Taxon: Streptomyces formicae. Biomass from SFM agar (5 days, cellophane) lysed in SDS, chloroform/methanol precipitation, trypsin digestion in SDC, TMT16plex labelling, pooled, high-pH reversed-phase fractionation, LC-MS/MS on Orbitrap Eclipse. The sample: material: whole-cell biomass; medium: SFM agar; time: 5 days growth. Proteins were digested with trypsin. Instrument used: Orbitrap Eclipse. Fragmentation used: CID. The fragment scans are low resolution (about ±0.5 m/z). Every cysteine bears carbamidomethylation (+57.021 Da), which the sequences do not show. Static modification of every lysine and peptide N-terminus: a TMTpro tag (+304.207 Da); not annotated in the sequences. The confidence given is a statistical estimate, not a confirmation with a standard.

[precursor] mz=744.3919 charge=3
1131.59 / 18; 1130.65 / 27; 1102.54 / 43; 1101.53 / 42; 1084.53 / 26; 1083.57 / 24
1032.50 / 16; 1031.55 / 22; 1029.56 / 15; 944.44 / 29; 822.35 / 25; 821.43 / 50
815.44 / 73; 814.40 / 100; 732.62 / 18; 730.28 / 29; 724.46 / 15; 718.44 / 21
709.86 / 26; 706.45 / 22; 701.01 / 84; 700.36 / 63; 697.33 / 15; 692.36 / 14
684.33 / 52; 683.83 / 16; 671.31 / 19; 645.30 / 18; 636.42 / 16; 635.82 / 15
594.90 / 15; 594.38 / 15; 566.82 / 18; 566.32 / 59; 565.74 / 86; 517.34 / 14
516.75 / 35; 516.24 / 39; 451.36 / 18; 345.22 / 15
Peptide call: WIGCPLVGTEPEGWAVR
ID confidence: 0.90
Formula: C96[13C]7H156N24[15N]2O27S; Protein match: NACHT domain-containing protein (KY5_6371, A0A291QI41); Location: 352-368; Organism: Streptomyces formicae; Neutral mass: 2230.154 Da
Peaks accounted for: 345.22 is y3; 516.24 is b6^2+; 594.38 is b8^2+; 635.82 is b9-18^2+; 645.30 is b9^2+; 700.36 is b10-18^2+ or y6-17; 709.86 is b10^2+; 814.40 is y7; 821.43 is b4; 822.35 is b4 M+1; 944.44 is b14^2+; 1031.55 is b6; 1032.50 is b6 M+1; 1083.57 is y10-18; 1084.53 is y10-17; 1101.53 is y10; 1130.65 is b7; 1131.59 is b7 M+1